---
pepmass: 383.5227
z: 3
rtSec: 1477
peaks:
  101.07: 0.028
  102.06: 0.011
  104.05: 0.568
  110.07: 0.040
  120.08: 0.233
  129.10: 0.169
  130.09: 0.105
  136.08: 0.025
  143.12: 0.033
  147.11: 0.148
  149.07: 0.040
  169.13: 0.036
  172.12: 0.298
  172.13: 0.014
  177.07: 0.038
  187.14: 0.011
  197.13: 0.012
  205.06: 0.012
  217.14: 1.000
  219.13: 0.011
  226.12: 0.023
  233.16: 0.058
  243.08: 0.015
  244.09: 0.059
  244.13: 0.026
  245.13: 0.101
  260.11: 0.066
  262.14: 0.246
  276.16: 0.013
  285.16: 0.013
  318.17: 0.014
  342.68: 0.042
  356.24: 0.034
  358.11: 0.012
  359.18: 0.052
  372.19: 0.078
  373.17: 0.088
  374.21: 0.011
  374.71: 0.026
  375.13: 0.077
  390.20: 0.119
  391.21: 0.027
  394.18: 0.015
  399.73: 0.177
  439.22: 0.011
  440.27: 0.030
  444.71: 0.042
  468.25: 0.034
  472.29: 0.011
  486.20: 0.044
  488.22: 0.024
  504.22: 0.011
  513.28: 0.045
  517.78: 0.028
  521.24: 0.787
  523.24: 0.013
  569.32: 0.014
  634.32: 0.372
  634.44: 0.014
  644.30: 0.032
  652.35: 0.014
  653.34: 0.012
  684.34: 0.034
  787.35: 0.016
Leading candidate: FLTCDEHRK (prob. 90%)
Modified residues: none | Backbone bonds with an ion: 6 of 8 | Residues whose order the peaks leave open: F1-L2, H7-R8
Marked peaks: y1 +K = 147.11, y3 +HR = 440.27, y4 +E = 569.32, y4 2+ = 285.16, y5 +D = 684.34, y5 2+ = 342.68, y6 +C = 787.35, y6 2+ = 394.18, y7 2+ +T = 444.71, y1-H2O = 129.10, y1-NH3 = 130.09, y4-H2O 2+ = 276.16, a2 = 233.16, Imm-E = 102.06, Imm-H = 110.07, Imm-F = 120.08

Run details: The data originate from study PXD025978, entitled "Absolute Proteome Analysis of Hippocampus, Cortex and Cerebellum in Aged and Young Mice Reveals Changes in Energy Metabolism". Organism of origin: Mus musculus. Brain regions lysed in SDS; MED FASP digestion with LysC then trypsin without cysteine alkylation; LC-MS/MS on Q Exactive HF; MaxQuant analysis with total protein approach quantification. Sample conditions: strain: C57BL/10J; extract: SDS lysate, MED FASP LysC and trypsin digest. Proteolysis was carried out with trypsin. Instrument = Q Exactive HF; fragmentation = HCD.